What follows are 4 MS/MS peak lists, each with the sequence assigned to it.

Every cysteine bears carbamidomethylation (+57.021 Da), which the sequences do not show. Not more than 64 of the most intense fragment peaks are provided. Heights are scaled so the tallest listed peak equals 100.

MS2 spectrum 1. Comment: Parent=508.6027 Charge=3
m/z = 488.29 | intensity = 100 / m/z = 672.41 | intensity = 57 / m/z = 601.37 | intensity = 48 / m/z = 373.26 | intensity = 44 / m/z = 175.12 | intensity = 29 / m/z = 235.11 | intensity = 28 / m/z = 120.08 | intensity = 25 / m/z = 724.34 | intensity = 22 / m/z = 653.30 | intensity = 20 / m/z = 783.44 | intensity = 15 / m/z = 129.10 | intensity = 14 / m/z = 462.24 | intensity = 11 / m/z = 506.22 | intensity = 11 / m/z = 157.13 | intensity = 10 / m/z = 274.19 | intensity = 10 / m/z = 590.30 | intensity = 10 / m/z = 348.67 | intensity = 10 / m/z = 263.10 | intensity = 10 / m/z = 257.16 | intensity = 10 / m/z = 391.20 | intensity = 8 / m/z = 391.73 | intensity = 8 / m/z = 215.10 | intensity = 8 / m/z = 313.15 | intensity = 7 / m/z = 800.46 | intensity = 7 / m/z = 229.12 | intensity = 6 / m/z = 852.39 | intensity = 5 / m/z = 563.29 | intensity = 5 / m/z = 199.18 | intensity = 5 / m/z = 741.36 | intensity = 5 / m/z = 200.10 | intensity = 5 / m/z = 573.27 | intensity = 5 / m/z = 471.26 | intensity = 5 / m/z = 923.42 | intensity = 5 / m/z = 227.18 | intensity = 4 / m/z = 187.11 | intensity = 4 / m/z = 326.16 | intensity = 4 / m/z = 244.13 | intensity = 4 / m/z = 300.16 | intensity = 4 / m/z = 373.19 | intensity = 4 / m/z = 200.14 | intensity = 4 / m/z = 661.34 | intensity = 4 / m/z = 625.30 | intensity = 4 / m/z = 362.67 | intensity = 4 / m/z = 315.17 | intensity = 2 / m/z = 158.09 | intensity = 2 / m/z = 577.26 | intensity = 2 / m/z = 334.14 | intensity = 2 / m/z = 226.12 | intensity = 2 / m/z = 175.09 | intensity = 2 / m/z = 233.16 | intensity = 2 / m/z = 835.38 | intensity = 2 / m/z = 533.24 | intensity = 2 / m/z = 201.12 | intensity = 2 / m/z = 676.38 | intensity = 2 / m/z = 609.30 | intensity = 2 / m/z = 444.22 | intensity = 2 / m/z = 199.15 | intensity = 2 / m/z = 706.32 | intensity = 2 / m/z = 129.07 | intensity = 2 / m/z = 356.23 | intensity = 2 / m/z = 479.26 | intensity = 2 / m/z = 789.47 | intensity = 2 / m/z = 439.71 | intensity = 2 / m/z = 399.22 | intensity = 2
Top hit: DFKDFAQAIDVVR
Posterior probability: 99%
Lower-ranked matches: none in contention
Mods: none; Elemental formula: C69H106N18O21
Fragment ions:
m/z = 488.29 | intensity = 100 | label = y4 / m/z = 672.41 | intensity = 57 | label = y6 / m/z = 601.37 | intensity = 48 | label = y5 / m/z = 373.26 | intensity = 44 | label = y3 / m/z = 175.12 | intensity = 29 | label = y1 / m/z = 235.11 | intensity = 28 | label = a2 / m/z = 120.08 | intensity = 25 | label = immonium F / m/z = 724.34 | intensity = 22 | label = b6 / m/z = 653.30 | intensity = 20 | label = b5 / m/z = 783.44 | intensity = 15 | label = y7-NH3 / m/z = 129.10 | intensity = 14 | label = n/a / m/z = 462.24 | intensity = 11 | label = n/a / m/z = 506.22 | intensity = 11 | label = b4 / m/z = 157.13 | intensity = 10 | label = n/a / m/z = 274.19 | intensity = 10 | label = y2 / m/z = 590.30 | intensity = 10 | label = n/a / m/z = 348.67 | intensity = 10 | label = n/a / m/z = 263.10 | intensity = 10 | label = b2 / m/z = 257.16 | intensity = 10 | label = y2-NH3 / m/z = 391.20 | intensity = 8 | label = b3 / m/z = 391.73 | intensity = 8 | label = y7-H2O^2+ / m/z = 215.10 | intensity = 8 | label = DV internal / m/z = 313.15 | intensity = 7 | label = n/a / m/z = 800.46 | intensity = 7 | label = y7 / m/z = 229.12 | intensity = 6 | label = ID internal / m/z = 852.39 | intensity = 5 | label = b7 / m/z = 563.29 | intensity = 5 | label = n/a / m/z = 199.18 | intensity = 5 | label = n/a / m/z = 741.36 | intensity = 5 | label = n/a / m/z = 200.10 | intensity = 5 | label = AQ internal / m/z = 573.27 | intensity = 5 | label = n/a / m/z = 471.26 | intensity = 5 | label = y4-NH3 / m/z = 923.42 | intensity = 5 | label = b8 / m/z = 227.18 | intensity = 4 | label = n/a / m/z = 187.11 | intensity = 4 | label = DV-CO internal / m/z = 326.16 | intensity = 4 | label = n/a / m/z = 244.13 | intensity = 4 | label = KD internal / m/z = 300.16 | intensity = 4 | label = AID internal / m/z = 373.19 | intensity = 4 | label = n/a / m/z = 200.14 | intensity = 4 | label = n/a / m/z = 661.34 | intensity = 4 | label = n/a / m/z = 625.30 | intensity = 4 | label = a5 / m/z = 362.67 | intensity = 4 | label = b6^2+ / m/z = 315.17 | intensity = 2 | label = n/a / m/z = 158.09 | intensity = 2 | label = y1-NH3 / m/z = 577.26 | intensity = 2 | label = n/a / m/z = 334.14 | intensity = 2 | label = DFA internal / m/z = 226.12 | intensity = 2 | label = n/a / m/z = 175.09 | intensity = 2 | label = n/a / m/z = 233.16 | intensity = 2 | label = n/a / m/z = 835.38 | intensity = 2 | label = n/a / m/z = 533.24 | intensity = 2 | label = n/a / m/z = 201.12 | intensity = 2 | label = ID-CO internal / m/z = 676.38 | intensity = 2 | label = n/a / m/z = 609.30 | intensity = 2 | label = n/a / m/z = 444.22 | intensity = 2 | label = n/a / m/z = 199.15 | intensity = 2 | label = VV internal / m/z = 706.32 | intensity = 2 | label = b6-H2O / m/z = 129.07 | intensity = 2 | label = n/a / m/z = 356.23 | intensity = 2 | label = y3-NH3 / m/z = 479.26 | intensity = 2 | label = n/a / m/z = 789.47 | intensity = 2 | label = n/a / m/z = 439.71 | intensity = 2 | label = n/a / m/z = 399.22 | intensity = 2 | label = n/a

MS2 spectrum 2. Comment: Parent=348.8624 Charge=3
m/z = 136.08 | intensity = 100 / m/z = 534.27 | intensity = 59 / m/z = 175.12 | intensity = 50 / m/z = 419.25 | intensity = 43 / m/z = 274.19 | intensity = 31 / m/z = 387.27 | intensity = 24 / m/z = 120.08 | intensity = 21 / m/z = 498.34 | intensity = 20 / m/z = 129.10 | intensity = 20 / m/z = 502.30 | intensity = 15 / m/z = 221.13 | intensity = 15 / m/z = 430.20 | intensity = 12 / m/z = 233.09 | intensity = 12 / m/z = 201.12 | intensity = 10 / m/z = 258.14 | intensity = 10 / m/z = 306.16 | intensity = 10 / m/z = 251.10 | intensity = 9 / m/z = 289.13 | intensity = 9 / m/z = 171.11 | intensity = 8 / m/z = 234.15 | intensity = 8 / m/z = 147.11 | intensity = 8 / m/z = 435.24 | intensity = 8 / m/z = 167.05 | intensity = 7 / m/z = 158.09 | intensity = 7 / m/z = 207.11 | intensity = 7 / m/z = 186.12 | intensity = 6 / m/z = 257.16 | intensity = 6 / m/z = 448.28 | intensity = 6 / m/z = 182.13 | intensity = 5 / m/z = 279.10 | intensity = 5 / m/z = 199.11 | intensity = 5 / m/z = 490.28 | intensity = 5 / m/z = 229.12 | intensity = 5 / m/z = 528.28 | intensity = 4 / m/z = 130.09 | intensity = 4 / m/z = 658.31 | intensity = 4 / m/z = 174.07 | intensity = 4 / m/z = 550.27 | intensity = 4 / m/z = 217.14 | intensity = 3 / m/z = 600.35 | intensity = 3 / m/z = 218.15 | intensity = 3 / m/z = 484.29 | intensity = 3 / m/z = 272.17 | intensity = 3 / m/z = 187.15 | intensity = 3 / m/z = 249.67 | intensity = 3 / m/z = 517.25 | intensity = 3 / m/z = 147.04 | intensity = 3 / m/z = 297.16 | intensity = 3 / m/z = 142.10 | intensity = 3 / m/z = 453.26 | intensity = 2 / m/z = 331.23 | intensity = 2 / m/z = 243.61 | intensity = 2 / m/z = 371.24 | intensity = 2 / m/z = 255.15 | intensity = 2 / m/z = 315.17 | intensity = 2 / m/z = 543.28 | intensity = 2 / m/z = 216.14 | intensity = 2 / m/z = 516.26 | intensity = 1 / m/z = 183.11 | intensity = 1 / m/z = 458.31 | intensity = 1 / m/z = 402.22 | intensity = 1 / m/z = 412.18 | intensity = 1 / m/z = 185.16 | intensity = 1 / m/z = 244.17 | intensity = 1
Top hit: GKEDLDIVR
Posterior probability: 99%
Lower-ranked matches: none in contention
Mods: none; Elemental formula: C44H77N13O16
Fragment ions:
m/z = 136.08 | intensity = 100 | label = n/a / m/z = 534.27 | intensity = 59 | label = n/a / m/z = 175.12 | intensity = 50 | label = y1 / m/z = 419.25 | intensity = 43 | label = n/a / m/z = 274.19 | intensity = 31 | label = y2 / m/z = 387.27 | intensity = 24 | label = y3 / m/z = 120.08 | intensity = 21 | label = n/a / m/z = 498.34 | intensity = 20 | label = n/a / m/z = 129.10 | intensity = 20 | label = n/a / m/z = 502.30 | intensity = 15 | label = y4 / m/z = 221.13 | intensity = 15 | label = n/a / m/z = 430.20 | intensity = 12 | label = b4 / m/z = 233.09 | intensity = 12 | label = n/a / m/z = 201.12 | intensity = 10 | label = n/a / m/z = 258.14 | intensity = 10 | label = n/a / m/z = 306.16 | intensity = 10 | label = n/a / m/z = 251.10 | intensity = 9 | label = n/a / m/z = 289.13 | intensity = 9 | label = n/a / m/z = 171.11 | intensity = 8 | label = n/a / m/z = 234.15 | intensity = 8 | label = n/a / m/z = 147.11 | intensity = 8 | label = n/a / m/z = 435.24 | intensity = 8 | label = n/a / m/z = 167.05 | intensity = 7 | label = n/a / m/z = 158.09 | intensity = 7 | label = y1-NH3 / m/z = 207.11 | intensity = 7 | label = n/a / m/z = 186.12 | intensity = 6 | label = b2 / m/z = 257.16 | intensity = 6 | label = y2-NH3 / m/z = 448.28 | intensity = 6 | label = n/a / m/z = 182.13 | intensity = 5 | label = n/a / m/z = 279.10 | intensity = 5 | label = n/a / m/z = 199.11 | intensity = 5 | label = n/a / m/z = 490.28 | intensity = 5 | label = n/a / m/z = 229.12 | intensity = 5 | label = n/a / m/z = 528.28 | intensity = 4 | label = n/a / m/z = 130.09 | intensity = 4 | label = n/a / m/z = 658.31 | intensity = 4 | label = b6 / m/z = 174.07 | intensity = 4 | label = n/a / m/z = 550.27 | intensity = 4 | label = n/a / m/z = 217.14 | intensity = 3 | label = n/a / m/z = 600.35 | intensity = 3 | label = n/a / m/z = 218.15 | intensity = 3 | label = n/a / m/z = 484.29 | intensity = 3 | label = y4-H2O / m/z = 272.17 | intensity = 3 | label = n/a / m/z = 187.15 | intensity = 3 | label = n/a / m/z = 249.67 | intensity = 3 | label = n/a / m/z = 517.25 | intensity = 3 | label = n/a / m/z = 147.04 | intensity = 3 | label = n/a / m/z = 297.16 | intensity = 3 | label = b3-H2O / m/z = 142.10 | intensity = 3 | label = n/a / m/z = 453.26 | intensity = 2 | label = n/a / m/z = 331.23 | intensity = 2 | label = n/a / m/z = 243.61 | intensity = 2 | label = n/a / m/z = 371.24 | intensity = 2 | label = n/a / m/z = 255.15 | intensity = 2 | label = n/a / m/z = 315.17 | intensity = 2 | label = b3 / m/z = 543.28 | intensity = 2 | label = b5 / m/z = 216.14 | intensity = 2 | label = n/a / m/z = 516.26 | intensity = 1 | label = n/a / m/z = 183.11 | intensity = 1 | label = n/a / m/z = 458.31 | intensity = 1 | label = n/a / m/z = 402.22 | intensity = 1 | label = n/a / m/z = 412.18 | intensity = 1 | label = b4-H2O / m/z = 185.16 | intensity = 1 | label = n/a / m/z = 244.17 | intensity = 1 | label = n/a

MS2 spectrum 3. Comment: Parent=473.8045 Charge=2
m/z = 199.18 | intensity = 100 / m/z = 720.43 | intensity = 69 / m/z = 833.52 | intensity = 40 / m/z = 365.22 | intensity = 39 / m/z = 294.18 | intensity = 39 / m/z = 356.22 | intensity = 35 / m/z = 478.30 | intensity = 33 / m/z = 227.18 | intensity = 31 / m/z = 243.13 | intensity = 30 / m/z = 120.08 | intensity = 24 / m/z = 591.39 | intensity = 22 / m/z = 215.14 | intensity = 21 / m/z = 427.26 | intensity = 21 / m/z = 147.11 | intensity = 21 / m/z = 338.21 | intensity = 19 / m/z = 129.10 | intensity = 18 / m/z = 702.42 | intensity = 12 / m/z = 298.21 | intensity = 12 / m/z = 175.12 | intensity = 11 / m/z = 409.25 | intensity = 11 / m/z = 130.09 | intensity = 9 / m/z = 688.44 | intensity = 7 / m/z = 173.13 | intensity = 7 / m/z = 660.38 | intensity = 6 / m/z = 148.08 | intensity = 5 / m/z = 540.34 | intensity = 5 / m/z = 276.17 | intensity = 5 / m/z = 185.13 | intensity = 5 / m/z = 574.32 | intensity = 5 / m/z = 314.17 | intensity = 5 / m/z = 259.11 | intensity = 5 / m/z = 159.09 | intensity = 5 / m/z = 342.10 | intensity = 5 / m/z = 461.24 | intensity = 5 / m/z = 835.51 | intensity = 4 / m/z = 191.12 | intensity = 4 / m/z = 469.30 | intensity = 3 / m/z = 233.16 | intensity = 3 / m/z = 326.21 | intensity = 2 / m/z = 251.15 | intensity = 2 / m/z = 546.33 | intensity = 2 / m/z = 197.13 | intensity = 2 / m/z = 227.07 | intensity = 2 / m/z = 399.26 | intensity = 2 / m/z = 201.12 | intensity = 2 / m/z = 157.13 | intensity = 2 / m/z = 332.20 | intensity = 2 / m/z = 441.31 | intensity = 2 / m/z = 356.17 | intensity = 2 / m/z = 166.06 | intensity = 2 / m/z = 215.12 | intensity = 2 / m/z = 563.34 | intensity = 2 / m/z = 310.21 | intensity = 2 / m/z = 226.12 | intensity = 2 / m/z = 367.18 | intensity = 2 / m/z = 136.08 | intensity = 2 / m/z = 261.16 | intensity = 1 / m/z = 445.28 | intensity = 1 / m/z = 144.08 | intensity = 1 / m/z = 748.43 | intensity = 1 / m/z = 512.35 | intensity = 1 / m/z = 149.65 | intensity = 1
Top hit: ILEILAFK
Posterior probability: 99%
Lower-ranked matches: none in contention
Mods: none; Elemental formula: C47H79N9O11; Protein match: U1 small nuclear ribonucleoprotein A (U1A, Q39244); Position in protein: 48-55
Fragment ions:
m/z = 199.18 | intensity = 100 | label = a2 / m/z = 720.43 | intensity = 69 | label = y6 / m/z = 833.52 | intensity = 40 | label = y7 / m/z = 365.22 | intensity = 39 | label = y3 / m/z = 294.18 | intensity = 39 | label = y2 / m/z = 356.22 | intensity = 35 | label = b3 / m/z = 478.30 | intensity = 33 | label = y4 / m/z = 227.18 | intensity = 31 | label = b2 / m/z = 243.13 | intensity = 30 | label = LE internal / m/z = 120.08 | intensity = 24 | label = immonium F / m/z = 591.39 | intensity = 22 | label = y5 / m/z = 215.14 | intensity = 21 | label = LE-CO internal / m/z = 427.26 | intensity = 21 | label = EILA internal / m/z = 147.11 | intensity = 21 | label = y1 / m/z = 338.21 | intensity = 19 | label = b3-H2O / m/z = 129.10 | intensity = 18 | label = y1-H2O / m/z = 702.42 | intensity = 12 | label = y6-H2O / m/z = 298.21 | intensity = 12 | label = ILA internal / m/z = 175.12 | intensity = 11 | label = n/a / m/z = 409.25 | intensity = 11 | label = n/a / m/z = 130.09 | intensity = 9 | label = y1-NH3 / m/z = 688.44 | intensity = 7 | label = n/a / m/z = 173.13 | intensity = 7 | label = n/a / m/z = 660.38 | intensity = 6 | label = n/a / m/z = 148.08 | intensity = 5 | label = n/a / m/z = 540.34 | intensity = 5 | label = n/a / m/z = 276.17 | intensity = 5 | label = y2-H2O / m/z = 185.13 | intensity = 5 | label = LA internal / m/z = 574.32 | intensity = 5 | label = n/a / m/z = 314.17 | intensity = 5 | label = n/a / m/z = 259.11 | intensity = 5 | label = n/a / m/z = 159.09 | intensity = 5 | label = n/a / m/z = 342.10 | intensity = 5 | label = n/a / m/z = 461.24 | intensity = 5 | label = n/a / m/z = 835.51 | intensity = 4 | label = n/a / m/z = 191.12 | intensity = 4 | label = n/a / m/z = 469.30 | intensity = 3 | label = b4 / m/z = 233.16 | intensity = 3 | label = n/a / m/z = 326.21 | intensity = 2 | label = n/a / m/z = 251.15 | intensity = 2 | label = n/a / m/z = 546.33 | intensity = 2 | label = n/a / m/z = 197.13 | intensity = 2 | label = n/a / m/z = 227.07 | intensity = 2 | label = n/a / m/z = 399.26 | intensity = 2 | label = n/a / m/z = 201.12 | intensity = 2 | label = n/a / m/z = 157.13 | intensity = 2 | label = LA-CO internal / m/z = 332.20 | intensity = 2 | label = LAF internal / m/z = 441.31 | intensity = 2 | label = a4 / m/z = 356.17 | intensity = 2 | label = n/a / m/z = 166.06 | intensity = 2 | label = n/a / m/z = 215.12 | intensity = 2 | label = n/a / m/z = 563.34 | intensity = 2 | label = n/a / m/z = 310.21 | intensity = 2 | label = n/a / m/z = 226.12 | intensity = 2 | label = n/a / m/z = 367.18 | intensity = 2 | label = n/a / m/z = 136.08 | intensity = 2 | label = n/a / m/z = 261.16 | intensity = 1 | label = n/a / m/z = 445.28 | intensity = 1 | label = ILAF internal / m/z = 144.08 | intensity = 1 | label = n/a / m/z = 748.43 | intensity = 1 | label = n/a / m/z = 512.35 | intensity = 1 | label = n/a / m/z = 149.65 | intensity = 1 | label = n/a

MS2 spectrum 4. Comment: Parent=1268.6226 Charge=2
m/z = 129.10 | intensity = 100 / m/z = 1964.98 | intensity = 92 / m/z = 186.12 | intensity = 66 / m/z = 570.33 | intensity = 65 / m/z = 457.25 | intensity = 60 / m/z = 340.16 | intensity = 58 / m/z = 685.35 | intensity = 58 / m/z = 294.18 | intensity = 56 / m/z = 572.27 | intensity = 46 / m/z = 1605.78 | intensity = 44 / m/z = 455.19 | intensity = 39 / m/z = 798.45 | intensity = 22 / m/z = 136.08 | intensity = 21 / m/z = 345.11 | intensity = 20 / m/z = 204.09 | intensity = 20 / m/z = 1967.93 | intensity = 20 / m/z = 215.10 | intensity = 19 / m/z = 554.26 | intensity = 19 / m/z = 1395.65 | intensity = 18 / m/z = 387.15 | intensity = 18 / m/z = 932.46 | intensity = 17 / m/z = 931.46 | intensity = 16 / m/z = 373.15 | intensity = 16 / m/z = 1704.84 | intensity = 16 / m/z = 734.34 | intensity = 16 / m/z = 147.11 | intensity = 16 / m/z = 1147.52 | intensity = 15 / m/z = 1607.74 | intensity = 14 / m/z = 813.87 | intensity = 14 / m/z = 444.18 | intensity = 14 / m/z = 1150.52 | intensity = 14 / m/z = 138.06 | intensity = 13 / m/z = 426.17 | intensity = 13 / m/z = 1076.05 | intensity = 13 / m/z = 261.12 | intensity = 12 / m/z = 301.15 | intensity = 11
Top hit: VDGDGKPYVTDNSNYIIDLYFK
Posterior probability: 99%
Lower-ranked matches: none in contention
Mods: none; Elemental formula: C116H170N26O38
Fragment ions:
m/z = 129.10 | intensity = 100 | label = y1-H2O / m/z = 1964.98 | intensity = 92 | label = y16 / m/z = 186.12 | intensity = 66 | label = GK internal / m/z = 570.33 | intensity = 65 | label = y4 / m/z = 457.25 | intensity = 60 | label = y3 / m/z = 340.16 | intensity = 58 | label = n/a / m/z = 685.35 | intensity = 58 | label = y5 / m/z = 294.18 | intensity = 56 | label = y2 / m/z = 572.27 | intensity = 46 | label = b6 / m/z = 1605.78 | intensity = 44 | label = y13 / m/z = 455.19 | intensity = 39 | label = n/a / m/z = 798.45 | intensity = 22 | label = y6 / m/z = 136.08 | intensity = 21 | label = immonium Y / m/z = 345.11 | intensity = 20 | label = DGDG internal / m/z = 204.09 | intensity = 20 | label = n/a / m/z = 1967.93 | intensity = 20 | label = n/a / m/z = 215.10 | intensity = 19 | label = b2 / m/z = 554.26 | intensity = 19 | label = b6-H2O / m/z = 1395.65 | intensity = 18 | label = n/a / m/z = 387.15 | intensity = 18 | label = b4 / m/z = 932.46 | intensity = 17 | label = n/a / m/z = 931.46 | intensity = 16 | label = b9 / m/z = 373.15 | intensity = 16 | label = n/a / m/z = 1704.84 | intensity = 16 | label = y14 / m/z = 734.34 | intensity = 16 | label = n/a / m/z = 147.11 | intensity = 16 | label = y1 / m/z = 1147.52 | intensity = 15 | label = b11 / m/z = 1607.74 | intensity = 14 | label = n/a / m/z = 813.87 | intensity = 14 | label = n/a / m/z = 444.18 | intensity = 14 | label = b5 / m/z = 1150.52 | intensity = 14 | label = n/a / m/z = 138.06 | intensity = 13 | label = n/a / m/z = 426.17 | intensity = 13 | label = b5-H2O / m/z = 1076.05 | intensity = 13 | label = n/a / m/z = 261.12 | intensity = 12 | label = PY internal / m/z = 301.15 | intensity = 11 | label = n/a

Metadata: The sample comes from Arabidopsis thaliana. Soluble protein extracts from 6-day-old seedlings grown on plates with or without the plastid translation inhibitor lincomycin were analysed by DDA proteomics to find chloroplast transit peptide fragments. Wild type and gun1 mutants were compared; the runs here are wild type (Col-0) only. Protease: trypsin. Measured on Q Exactive.